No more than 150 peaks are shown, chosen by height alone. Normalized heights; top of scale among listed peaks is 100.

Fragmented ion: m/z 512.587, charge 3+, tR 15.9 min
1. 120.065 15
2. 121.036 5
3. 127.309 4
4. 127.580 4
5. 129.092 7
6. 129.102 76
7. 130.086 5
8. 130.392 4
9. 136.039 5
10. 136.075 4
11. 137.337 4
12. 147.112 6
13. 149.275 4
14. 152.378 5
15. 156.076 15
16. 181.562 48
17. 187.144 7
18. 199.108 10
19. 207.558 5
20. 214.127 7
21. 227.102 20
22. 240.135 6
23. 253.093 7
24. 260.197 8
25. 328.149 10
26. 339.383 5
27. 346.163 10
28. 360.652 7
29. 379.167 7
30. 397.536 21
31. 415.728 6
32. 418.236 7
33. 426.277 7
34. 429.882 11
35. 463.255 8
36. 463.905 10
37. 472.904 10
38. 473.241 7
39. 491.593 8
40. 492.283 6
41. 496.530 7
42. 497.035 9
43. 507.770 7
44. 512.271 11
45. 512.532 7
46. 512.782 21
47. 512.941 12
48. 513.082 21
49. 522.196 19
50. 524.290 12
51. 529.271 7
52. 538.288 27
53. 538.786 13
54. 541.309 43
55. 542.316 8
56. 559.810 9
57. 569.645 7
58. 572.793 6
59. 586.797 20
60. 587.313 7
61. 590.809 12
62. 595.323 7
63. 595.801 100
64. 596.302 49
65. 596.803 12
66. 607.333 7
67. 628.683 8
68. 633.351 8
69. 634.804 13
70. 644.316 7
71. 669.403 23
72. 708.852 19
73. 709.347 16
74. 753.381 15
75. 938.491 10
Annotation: 120.065 y1 +T, 346.163 y3 +PE, 214.127 b2 +GR, 426.277 b4 +IV, 541.309 b5 +D, 669.403 b6 +K, 938.491 b9 +PGD, 538.288 b10^2 +H, 595.801 b11^2 +D, 644.316 b12^2 +P, 708.852 b13^2 +E, 328.149 y3-H2O, 524.290 b5-NH3, 529.271 b10-H2O^2, 586.797 b11-H2O^2, 522.196 int(PGDHD), 538.786 b10^2+i, 542.316 b5+i, 596.302 b11^2+i, 596.803 b11^2+2i
Sequence: GRIVDKPGDHDPET
ID confidence: firm, 99%
Alternative assignments: -
Mods: none | Calculated mass: 1534.7376 Da | Intensity explained: 42% | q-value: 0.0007 | Observed mass: 1534.739 Da

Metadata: Organism(s): Homo sapiens. Peptides were generated by digestion with chymotrypsin. Tandem mass spectra were obtained on Orbitrap Eclipse by means of HCD fragmentation.